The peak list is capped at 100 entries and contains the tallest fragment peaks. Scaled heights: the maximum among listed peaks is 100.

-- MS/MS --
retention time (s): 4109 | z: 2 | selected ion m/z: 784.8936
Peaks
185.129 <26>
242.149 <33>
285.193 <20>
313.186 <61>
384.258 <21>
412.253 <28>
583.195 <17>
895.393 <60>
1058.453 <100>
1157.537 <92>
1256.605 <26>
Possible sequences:
1. ALGAVVYDTTQDSTK (90%)
Mods: none
Formula: C67H109N17O26
Monoisotopic mass: 1567.7730 Da
Intensity explained: 96%
Bonds covered: 6 of 14
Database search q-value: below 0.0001
Protein match: Uncharacterized protein (CHLRE_02g103300v5, A0A2K3E2F5)
Position in protein: 535-549
Protein's organism: Chlamydomonas reinhardtii
Measured neutral mass: 1567.773 Da
Residues the ladder does not order: A1-L2, D8-K15
Fragment ions: 185.129 = b2; 242.149 = b3; 285.193 = a4; 313.186 = b4; 384.258 = a5; 412.253 = b5; 895.393 = y8; 1058.453 = y9; 1157.537 = y10; 1256.605 = y11

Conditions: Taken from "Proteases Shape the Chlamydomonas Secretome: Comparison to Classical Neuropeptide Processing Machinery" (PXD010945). Taxon: Chlamydomonas reinhardtii. Sample conditions: material: soluble secretome of mating gametes; extract: SDS-PAGE gel slice, tryptic digest. Digestion: trypsin. MS used: Orbitrap Fusion.